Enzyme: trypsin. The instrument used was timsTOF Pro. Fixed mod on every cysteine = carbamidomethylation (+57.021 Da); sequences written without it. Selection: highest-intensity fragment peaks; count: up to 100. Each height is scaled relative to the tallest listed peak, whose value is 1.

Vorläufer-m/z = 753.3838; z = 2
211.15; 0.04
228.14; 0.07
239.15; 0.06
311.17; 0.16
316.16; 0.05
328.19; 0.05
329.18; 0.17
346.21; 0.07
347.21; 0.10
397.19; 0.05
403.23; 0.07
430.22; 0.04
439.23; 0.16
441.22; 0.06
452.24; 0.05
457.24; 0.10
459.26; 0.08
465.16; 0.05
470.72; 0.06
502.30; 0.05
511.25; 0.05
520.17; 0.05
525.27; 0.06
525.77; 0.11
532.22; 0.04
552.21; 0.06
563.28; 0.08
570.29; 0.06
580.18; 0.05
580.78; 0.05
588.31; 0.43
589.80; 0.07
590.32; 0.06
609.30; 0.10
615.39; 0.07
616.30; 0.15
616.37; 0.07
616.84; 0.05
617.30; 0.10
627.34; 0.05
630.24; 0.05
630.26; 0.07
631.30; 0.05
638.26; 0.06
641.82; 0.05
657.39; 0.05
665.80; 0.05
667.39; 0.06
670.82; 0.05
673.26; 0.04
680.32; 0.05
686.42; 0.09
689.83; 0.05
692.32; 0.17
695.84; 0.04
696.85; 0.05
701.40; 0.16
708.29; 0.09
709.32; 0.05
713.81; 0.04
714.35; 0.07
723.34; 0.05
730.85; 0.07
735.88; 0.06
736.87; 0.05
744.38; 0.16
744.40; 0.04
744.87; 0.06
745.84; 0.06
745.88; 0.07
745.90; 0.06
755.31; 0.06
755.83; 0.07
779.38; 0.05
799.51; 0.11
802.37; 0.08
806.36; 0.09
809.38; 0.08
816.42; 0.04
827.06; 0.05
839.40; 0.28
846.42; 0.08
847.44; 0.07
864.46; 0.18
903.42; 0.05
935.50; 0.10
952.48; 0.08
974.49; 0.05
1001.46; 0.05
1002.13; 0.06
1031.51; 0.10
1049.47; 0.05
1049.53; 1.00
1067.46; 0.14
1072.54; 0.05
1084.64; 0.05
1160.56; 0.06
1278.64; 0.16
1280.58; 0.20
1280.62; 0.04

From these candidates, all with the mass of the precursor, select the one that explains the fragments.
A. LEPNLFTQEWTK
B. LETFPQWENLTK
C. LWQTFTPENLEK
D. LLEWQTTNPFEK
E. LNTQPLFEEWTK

Option E. Matching b and y ions: 3 for A, 2 for B, 1 for C, 1 for D and 12 for E.

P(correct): 99%
Assigned peaks: 1049.53 y8, 839.40 y6, 329.18 b3, 692.32 y5, 744.38 precursor-18^2, 1278.64 y10, 311.17 b3-18, 439.23 b4-18, 457.24 b4, 1031.51 y8-18, 952.48 y7, 563.28 y4, 525.27 y8^2, 1160.56 y9-17, 744.87 precursor-17^2, 667.39 b6, 631.30 y10-17^2, 580.78 y9-17^2, 1072.54 b9, 696.85 y11^2